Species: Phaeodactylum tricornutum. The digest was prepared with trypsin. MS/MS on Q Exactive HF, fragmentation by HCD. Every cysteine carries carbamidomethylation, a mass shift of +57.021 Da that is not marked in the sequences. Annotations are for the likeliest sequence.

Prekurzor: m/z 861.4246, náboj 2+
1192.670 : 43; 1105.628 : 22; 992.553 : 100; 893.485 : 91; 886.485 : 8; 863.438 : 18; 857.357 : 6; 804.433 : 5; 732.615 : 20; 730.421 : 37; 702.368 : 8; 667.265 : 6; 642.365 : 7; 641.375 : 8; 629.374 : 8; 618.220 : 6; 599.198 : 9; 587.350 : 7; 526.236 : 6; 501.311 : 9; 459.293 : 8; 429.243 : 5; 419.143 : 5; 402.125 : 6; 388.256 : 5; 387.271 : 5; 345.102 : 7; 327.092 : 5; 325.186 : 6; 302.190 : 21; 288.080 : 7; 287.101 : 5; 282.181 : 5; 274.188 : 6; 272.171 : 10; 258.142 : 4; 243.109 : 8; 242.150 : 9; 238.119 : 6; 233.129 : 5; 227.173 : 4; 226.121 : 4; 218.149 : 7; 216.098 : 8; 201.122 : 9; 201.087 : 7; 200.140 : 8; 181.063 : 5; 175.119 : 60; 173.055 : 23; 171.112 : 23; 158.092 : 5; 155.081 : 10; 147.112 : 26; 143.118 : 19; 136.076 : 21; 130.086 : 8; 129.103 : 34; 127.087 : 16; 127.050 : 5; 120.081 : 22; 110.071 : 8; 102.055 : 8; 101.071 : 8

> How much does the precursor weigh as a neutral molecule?
1720.835 Da [(m/z − 1.00728) × 2].

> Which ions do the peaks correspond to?
175.119 (y1 +R); 274.188 (y2 +V); 387.271 (y3 +L); 501.311 (y4 +N); 629.374 (y5 +Q); 730.421 (y6 +T); 893.485 (y7 +Y); 992.553 (y8 +V); 1105.628 (y9 +I); 1192.670 (y10 +S); 173.055 (b2 +DG); 288.080 (b3 +N(deam)); 345.102 (b4 +G); 402.125 (b5 +G); 158.092 (y1-NH3); 327.092 (b4-H2O); 201.122 (SI internal); 216.098 (QS internal); 243.109 (QN internal); 287.101 (GN(deam)GG internal); 101.071 (imm Q); 136.076 (imm Y)

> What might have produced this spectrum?
1) DGN(deam)GGQSIVYTQNLVR - 98%

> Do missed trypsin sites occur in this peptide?
The peptide contains none.

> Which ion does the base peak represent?
The peak at m/z 992.553 is the ion y8, which here means the last 8 residues (VYTQNLVR), charge 1+.